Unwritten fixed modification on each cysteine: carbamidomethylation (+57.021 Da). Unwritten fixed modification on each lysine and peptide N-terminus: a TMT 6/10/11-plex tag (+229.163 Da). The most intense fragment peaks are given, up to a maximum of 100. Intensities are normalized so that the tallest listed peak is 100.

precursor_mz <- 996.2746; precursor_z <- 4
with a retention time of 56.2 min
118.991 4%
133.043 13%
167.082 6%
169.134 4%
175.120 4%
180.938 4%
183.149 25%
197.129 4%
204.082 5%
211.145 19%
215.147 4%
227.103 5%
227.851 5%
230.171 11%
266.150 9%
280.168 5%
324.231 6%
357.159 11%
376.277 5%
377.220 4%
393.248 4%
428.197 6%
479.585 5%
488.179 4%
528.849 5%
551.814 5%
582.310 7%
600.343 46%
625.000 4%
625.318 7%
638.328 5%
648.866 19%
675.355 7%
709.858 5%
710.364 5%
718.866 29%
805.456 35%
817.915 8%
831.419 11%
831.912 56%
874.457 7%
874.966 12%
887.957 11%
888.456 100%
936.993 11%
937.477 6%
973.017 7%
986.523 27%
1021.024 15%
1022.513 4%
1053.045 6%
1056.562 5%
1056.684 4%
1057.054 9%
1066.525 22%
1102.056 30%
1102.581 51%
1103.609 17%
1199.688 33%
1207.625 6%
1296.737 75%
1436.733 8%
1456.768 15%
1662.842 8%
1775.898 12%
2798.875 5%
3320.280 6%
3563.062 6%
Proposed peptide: CTEEGKWSPELPVCAPIICPPPSIPTFATLR, probability 99%
PTMs: only the fixed ones | Calculated mass: 3981.0608 Da | Mass error: +2.1 ppm | Matched intensity: 70% | Bond coverage: 15 of 30 | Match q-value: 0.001 | Protein match: Beta-2-glycoprotein 1 (APOH, P02749) | Location: 124-154 | Species: Homo sapiens | Observed mass: 3981.069 Da | Residues the ladder does not order: C1-K6, P9-E10, P16-I18, P22-I24, P25-L30
What each peak is: b11++ (888.456) | y12 (1296.737) | b10++ (831.912) | y11++ (600.343) | y7 (805.456) | y11 (1199.688) | b15++ (1102.056) | b8++ (718.866) | b13++ (986.523) | internal LP-CO (183.149) | b14++ (1066.525) | internal LP (211.145) | y12++ (648.866) | y13 (1456.768) | C(cam) immonium (133.043) | b11 (1775.898) | internal PVC (357.159) | intact tag (230.171) | b12++ (936.993) | b10 (1662.842) | b8 (1436.733) | b7++ (675.355) | b6++ (582.310) | internal PII (324.231) | internal PVCA (428.197) | y10++ (551.814) | internal PE (227.103) | b8-NH3++ (710.364) | b8-H2O++ (709.858) | internal PV-CO (169.134) | internal PV (197.129) | y1 (175.120)

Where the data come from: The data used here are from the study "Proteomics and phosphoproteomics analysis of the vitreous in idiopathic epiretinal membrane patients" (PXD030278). The sample comes from Homo sapiens. The study characterizes the vitreous proteome and phosphoproteome of patients with idiopathic epiretinal membrane, compared with patients with idiopathic macular hole as controls, to find fibrosis-related biomarkers and therapeutic targets. Samples were TMT-labelled and pooled, with parallel reaction monitoring used for verification. Protease used: trypsin. Instrument = Orbitrap Exploris 480; fragmentation = HCD.